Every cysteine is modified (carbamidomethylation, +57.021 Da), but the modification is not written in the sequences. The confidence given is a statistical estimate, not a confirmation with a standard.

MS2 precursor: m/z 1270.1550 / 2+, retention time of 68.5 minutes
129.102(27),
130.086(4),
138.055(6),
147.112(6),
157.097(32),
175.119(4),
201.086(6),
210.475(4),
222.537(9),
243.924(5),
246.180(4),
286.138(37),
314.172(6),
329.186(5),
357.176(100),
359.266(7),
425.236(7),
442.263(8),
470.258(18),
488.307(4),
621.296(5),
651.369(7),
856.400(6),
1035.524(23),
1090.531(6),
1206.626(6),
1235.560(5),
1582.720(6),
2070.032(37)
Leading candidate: GVEAIPEGSHIKDNEQALYELVK 90%
Mods: none
Elemental formula: C112H179N29O38
Monoisotopic mass: 2538.2966 Da
Error: -0.4 ppm
Explained intensity: 84%
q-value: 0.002
Source protein: Mesoderm induction early response protein 1 (Mier1, Q5UAK0)
Residues: 239-261
Organism: Mus musculus
Observed mass: 2538.295 Da
Explained peaks: 147.11 is y1 +K | 246.18 is y2 +V | 359.27 is y3 +L | 488.31 is y4 +E | 651.37 is y5 +Y | 1206.63 is y10 | 2070.03 is y18 | 1035.52 is y18++ | 157.10 is b2 +GV | 286.14 is b3 +E | 357.18 is b4 +A | 470.26 is b5 +I | 130.09 is y1-NH3 | 129.10 is a2 | 442.26 is a5 | 201.09 is internal-EA | 314.17 is internal-EAI | 621.30 is internal-PEGSHI

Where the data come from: The biological source of the sample is Mus musculus. The enzyme used for digestion was trypsin. Acquisition: HCD on Q Exactive HF.